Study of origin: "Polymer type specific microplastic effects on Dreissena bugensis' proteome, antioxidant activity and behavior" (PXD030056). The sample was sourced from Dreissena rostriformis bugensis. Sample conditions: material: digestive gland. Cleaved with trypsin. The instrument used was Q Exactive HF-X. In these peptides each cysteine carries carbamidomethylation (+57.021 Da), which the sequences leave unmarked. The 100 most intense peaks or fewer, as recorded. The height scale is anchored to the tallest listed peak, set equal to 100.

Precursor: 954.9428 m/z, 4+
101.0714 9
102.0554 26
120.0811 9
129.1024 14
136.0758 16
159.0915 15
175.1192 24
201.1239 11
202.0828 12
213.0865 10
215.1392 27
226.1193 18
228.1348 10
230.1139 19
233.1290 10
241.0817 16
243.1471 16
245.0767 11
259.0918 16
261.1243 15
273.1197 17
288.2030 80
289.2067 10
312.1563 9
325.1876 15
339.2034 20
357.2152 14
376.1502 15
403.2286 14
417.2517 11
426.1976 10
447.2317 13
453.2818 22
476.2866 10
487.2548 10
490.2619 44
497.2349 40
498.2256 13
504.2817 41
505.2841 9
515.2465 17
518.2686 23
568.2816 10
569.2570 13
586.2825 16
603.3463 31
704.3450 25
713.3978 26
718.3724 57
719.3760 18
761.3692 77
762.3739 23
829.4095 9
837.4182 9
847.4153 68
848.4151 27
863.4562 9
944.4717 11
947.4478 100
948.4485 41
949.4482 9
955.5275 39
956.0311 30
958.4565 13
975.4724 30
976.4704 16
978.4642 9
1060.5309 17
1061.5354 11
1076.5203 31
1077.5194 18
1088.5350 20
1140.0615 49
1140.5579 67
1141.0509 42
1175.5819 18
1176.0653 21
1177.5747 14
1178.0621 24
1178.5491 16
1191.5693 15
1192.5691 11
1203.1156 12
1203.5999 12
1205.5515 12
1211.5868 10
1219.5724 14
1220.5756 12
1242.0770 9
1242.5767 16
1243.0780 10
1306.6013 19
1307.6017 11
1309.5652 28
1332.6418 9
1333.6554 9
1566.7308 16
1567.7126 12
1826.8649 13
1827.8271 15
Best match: DKLFPYVTENIESHLTSTYDEEETQEDISDLR
Confidence: near certain, 99%
PTMs: none
Molecular formula: C165H250N40O64
Monoisotopic mass: 3815.7538 Da
Precursor mass error: -3.1 ppm
Bond coverage: 17 of 31
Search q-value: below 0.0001
From protein: Enolase-phosphatase E1 (DPMN_088339, A0A9D4QWB2)
Protein positions: 39-70
Explained peaks:
ion	m/z
y2	288.20
y7	847.42
y6	718.37
y4	490.26
b4	504.28
y5	603.35
y9	1076.52
y8	975.47
y7 iso1	848.42
Imm-E	102.06
y1	175.12
b3-H2O	339.20
b22^2	1306.60
y6 iso1	719.38
y9 iso1	1077.52
b2-H2O	226.12
Imm-Y	136.08
b21^2 iso1	1242.58
y8 iso1	976.47
b3	357.22
b20^2	1177.57
y3	403.23
y8-NH3	958.46
y10	1205.55
b16^2	944.47
b21^2 iso2	1243.08
a4	476.29
y2 iso1	289.21
b4-NH3	487.25
Imm-Q	101.07
y7-H2O	829.41
Imm-F	120.08
b7	863.46
b4 iso1	505.28
b14^2	837.42
b21^2	1242.08